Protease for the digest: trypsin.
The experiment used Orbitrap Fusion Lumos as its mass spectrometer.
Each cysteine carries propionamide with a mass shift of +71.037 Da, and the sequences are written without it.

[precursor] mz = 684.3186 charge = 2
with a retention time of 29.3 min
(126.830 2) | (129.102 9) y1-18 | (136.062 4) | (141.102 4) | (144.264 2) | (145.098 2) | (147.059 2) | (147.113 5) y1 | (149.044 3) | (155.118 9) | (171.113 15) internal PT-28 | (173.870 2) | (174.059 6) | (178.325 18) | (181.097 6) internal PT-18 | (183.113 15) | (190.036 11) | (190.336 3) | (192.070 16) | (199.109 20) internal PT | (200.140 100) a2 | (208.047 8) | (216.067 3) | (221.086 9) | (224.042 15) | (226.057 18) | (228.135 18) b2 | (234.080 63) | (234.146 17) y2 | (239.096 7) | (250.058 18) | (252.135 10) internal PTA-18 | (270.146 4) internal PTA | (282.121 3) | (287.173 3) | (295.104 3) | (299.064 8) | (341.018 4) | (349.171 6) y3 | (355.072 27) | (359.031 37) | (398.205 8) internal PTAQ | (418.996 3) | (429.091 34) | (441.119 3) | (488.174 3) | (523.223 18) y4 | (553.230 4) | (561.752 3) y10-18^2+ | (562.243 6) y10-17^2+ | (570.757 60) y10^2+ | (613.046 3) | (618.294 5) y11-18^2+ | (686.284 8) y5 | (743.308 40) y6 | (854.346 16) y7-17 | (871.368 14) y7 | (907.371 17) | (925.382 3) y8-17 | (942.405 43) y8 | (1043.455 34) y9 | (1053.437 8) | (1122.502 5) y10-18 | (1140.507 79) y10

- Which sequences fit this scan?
  NLPTAQGYCDSK (99%)

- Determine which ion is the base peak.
  That peak, m/z 200.140, is a2: the first 2 residues (NL), charge 1+, minus CO.